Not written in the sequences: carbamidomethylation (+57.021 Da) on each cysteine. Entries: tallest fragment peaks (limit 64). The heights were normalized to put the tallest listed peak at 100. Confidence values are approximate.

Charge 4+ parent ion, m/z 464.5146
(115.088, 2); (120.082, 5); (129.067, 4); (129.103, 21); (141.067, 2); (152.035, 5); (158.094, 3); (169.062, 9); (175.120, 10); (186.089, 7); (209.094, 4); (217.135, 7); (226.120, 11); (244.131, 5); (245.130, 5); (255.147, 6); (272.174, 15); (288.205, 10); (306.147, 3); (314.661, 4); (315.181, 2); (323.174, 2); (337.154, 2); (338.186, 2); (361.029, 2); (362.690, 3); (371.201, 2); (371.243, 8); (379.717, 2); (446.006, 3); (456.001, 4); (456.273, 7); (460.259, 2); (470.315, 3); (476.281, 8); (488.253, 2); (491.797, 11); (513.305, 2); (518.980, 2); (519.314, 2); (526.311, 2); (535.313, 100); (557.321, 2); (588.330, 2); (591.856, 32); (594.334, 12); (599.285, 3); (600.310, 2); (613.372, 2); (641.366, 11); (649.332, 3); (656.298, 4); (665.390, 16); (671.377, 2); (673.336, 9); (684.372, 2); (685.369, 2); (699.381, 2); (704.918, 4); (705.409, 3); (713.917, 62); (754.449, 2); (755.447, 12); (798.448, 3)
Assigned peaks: 120.08 (Imm-F), 158.09 (a2), 169.06 (b2-NH3), 175.12 (y1), 186.09 (b2), 217.14 (int. PF-CO), 244.13 (int. DK), 245.13 (int. PF), 255.15 (y2-NH3), 272.17 (y2), 315.18 (int. SAR), 371.24 (y3), 456.27 (y8^2), 460.26 (parent-NH3^4), 470.32 (y4), 476.28 (y13^3), 488.25 (int. DKPF), 491.80 (y9^2), 518.98 (y14^3), 519.31 (y14^3 isotope), 526.31 (y10-H2O^2), 535.31 (y10^2), 557.32 (y15^3), 591.86 (y11^2), 641.37 (y6-NH3), 665.39 (y12^2), 673.34 (b6), 704.92 (y13-H2O^2), 705.41 (y13-NH3^2), 713.92 (y13^2), 755.45 (y7)
Best hit: GQDKPFLSARPSTVVPR
Est. probability: 0.99
Calculated mass: 1854.0112 Da; Share of listed intensity explained: 74%; Bond coverage: 13 of 16; Observed mass: 1854.029 Da

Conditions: The sample originates from Homo sapiens. Fragmentation: HCD.